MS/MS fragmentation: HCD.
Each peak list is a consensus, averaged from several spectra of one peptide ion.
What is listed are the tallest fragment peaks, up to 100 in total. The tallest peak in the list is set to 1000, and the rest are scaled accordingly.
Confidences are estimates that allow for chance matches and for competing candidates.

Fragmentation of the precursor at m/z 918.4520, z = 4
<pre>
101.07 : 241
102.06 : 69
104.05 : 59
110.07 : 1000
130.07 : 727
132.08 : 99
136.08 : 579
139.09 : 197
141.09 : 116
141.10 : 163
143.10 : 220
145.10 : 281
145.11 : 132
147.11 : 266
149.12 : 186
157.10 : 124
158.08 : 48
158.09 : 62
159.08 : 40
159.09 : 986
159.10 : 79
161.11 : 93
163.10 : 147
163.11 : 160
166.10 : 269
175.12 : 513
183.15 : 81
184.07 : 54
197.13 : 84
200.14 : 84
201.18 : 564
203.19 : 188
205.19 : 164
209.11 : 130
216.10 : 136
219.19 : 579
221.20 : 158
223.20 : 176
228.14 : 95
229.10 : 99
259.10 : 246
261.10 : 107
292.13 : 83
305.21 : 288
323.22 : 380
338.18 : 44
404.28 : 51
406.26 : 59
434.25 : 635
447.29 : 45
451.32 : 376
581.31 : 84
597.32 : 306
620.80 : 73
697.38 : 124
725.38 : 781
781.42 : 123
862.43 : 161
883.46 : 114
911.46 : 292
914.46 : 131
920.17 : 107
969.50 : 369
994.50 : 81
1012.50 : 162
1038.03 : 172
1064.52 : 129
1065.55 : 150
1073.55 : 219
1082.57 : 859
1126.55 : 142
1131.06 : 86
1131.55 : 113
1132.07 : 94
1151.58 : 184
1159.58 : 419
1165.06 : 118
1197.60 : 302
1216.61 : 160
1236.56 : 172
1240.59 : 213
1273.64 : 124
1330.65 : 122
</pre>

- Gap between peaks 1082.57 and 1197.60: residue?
  The spacing comes out at 115.03. That corresponds to asparagine (N) with deamidation, residue mass 115.03.

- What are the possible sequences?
  [+304.2054]-EYQWTNNIGDAHTIGTRPDN[+0.9840]GMLSLGVSYR
P(correct): 0.99
Other contenders: nothing close

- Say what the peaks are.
  101.07 is imm(Q), 102.06 is imm(E), 104.05 is imm(M), 110.07 is imm(H), 136.08 is imm(Y), 157.10 is int(GV), 158.09 is y1-NH3, 159.08 is int(GT), 159.09 is imm(W), 175.12 is y1, 200.14 is int(NI-CO), 209.11 is int(AH), 216.10 is int(TN), 228.14 is int(NI), 229.10 is int(NN), 292.13 is int(YQ), 305.21 is tag ion, 338.18 is y2, 406.26 is a1, 434.25 is b1, 581.31 is y5, 597.32 is b2, 697.38 is a3, 725.38 is b3, 781.42 is y7, 862.43 is y16^2, 883.46 is a4, 911.46 is b4, 969.50 is y18^2, 994.50 is b5-H2O, 1012.50 is b5, 1038.03 is y19^2, 1065.55 is y10-NH3, 1073.55 is y20^2, 1082.57 is y10, 1126.55 is b6, 1131.06 is y21^2, 1131.55 is b17^2, 1132.07 is b17^2 iso1, 1159.58 is y22^2, 1197.60 is y11, 1240.59 is b7

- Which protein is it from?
  Outer membrane protein A (ompA, P0A910), residues 161 to 190.

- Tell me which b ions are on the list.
  b1, b2, b3, b4, b5, b6, b7 and b17.

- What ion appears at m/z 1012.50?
  Identity of m/z 1012.50: b5 - the first 5 residues (EYQWT), charge 1+.